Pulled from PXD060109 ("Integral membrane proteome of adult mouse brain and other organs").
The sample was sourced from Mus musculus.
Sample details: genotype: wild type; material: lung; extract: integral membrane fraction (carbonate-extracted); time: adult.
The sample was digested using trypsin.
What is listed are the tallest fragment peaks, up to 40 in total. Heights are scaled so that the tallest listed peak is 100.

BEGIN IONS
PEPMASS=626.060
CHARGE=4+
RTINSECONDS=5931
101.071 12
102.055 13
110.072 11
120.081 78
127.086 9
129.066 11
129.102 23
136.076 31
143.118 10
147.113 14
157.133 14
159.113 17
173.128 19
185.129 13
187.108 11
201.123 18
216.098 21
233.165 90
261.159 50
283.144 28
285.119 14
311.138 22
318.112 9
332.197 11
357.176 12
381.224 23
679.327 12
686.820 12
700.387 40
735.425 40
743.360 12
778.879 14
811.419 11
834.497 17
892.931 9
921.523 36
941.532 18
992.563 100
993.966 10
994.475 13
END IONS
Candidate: TNSVIAMDLAISKEM[Oxidation]DTFHPHK
Chance of being right: 90%
Other candidates: nothing close
Mods: oxidation on M15 | Formula: C108H173N29O35S2 | Explained intensity: 30% | Bond coverage: 8 of 21 | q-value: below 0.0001 | Protein match: Nidogen-1 (Nid1, P10493) | Position in protein: 1168-1189 | Organism: Mus musculus | Observed mass: 2500.211 Da
Annotated peaks: y1 +K at 147.11, y3 +PH at 381.22, y11++ at 686.82, y12++ +I at 743.36, y13++ +A at 778.88, y15++ +DL at 892.93, y17++ +AM at 993.97, b2 +TN at 216.10, y1-H2O at 129.10, b3-H2O at 285.12, internal-AMD at 318.11, immonium E at 102.06, immonium H at 110.07, immonium F at 120.08, y17++ M+1 at 994.48
Further peaks fit a co-eluting peptide: FLASVSTVLTSK, charge 2, m/z 626.86; its peaks: b2 at 261.16, b3 at 332.20, y7 at 735.43, y8 at 834.50, y9 at 921.52, y10 at 992.56